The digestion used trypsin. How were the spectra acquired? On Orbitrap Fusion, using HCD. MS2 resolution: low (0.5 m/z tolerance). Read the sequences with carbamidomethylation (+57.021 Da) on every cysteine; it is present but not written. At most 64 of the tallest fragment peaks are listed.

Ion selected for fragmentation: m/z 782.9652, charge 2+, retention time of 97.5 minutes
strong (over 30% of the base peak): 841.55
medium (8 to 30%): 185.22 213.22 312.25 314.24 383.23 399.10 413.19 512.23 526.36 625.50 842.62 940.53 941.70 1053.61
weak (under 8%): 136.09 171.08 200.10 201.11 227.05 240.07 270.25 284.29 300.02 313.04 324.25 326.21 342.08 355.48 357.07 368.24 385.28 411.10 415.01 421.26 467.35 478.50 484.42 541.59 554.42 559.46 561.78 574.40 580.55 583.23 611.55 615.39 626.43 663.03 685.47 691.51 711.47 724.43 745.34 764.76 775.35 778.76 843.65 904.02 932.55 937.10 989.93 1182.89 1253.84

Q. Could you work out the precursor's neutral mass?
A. That works out to 1563.916 Da: (m/z − 1.00728) × 2.

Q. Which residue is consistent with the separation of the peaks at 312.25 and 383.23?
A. The residue matching the gap of 70.98 is alanine (A), residue mass 71.04.

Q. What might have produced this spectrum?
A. IVVAELVPAVAAWAR (0.99)

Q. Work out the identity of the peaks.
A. [(185.22, "a2"), (213.22, "b2"), (284.29, "a3"), (312.25, "b3"), (383.23, "b4"), (421.26, "y8(2+)"), (484.42, "a5"), (512.23, "b5"), (574.40, "y5"), (625.50, "b6"), (626.43, "b6+i"), (724.43, "b7"), (841.55, "y8"), (842.62, "y8+i"), (940.53, "y9"), (941.70, "y9+i"), (1053.61, "y10"), (1253.84, "y12")]

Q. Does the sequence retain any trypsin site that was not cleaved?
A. No site was missed.

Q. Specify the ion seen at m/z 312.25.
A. The ion b3 gives the peak at m/z 312.25; it corresponds to the first 3 residues (IVV), charge 1+.